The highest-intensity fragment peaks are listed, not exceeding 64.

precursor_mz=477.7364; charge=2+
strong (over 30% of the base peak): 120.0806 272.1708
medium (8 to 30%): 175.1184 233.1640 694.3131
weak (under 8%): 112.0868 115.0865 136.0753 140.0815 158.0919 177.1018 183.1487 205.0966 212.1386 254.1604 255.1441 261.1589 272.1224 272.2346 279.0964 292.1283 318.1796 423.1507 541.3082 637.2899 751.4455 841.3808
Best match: IFGSYDPR
Confidence in the match: firm
Mods: none; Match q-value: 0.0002; Taxon: Homo sapiens; Observed mass: 953.458 Da; Order taken from the database: S4-D6
Matched peaks: 112.0868: immonium R-NH3, 120.0806: immonium F, 136.0753: immonium Y, 158.0919: y1-NH3, 175.1184: y1, 177.1018: internal-FG-CO, 205.0966: internal-FG, 233.1640: a2, 254.1604: y2-H2O, 255.1441: y2-NH3, 261.1589: b2, 272.1708: y2, 279.0964: internal-YD, 292.1283: internal-FGS, 318.1796: b3, 423.1507: internal-GSYD, 637.2899: y5, 694.3131: y6, 841.3808: y7

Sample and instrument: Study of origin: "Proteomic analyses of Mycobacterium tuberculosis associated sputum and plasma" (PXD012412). Species listed for the study: Mycobacterium tuberculosis and Homo sapiens. Recorded for this sample: extract: FASP tryptic digest. Digestion was done with trypsin. Run on Q Exactive, fragmented with HCD.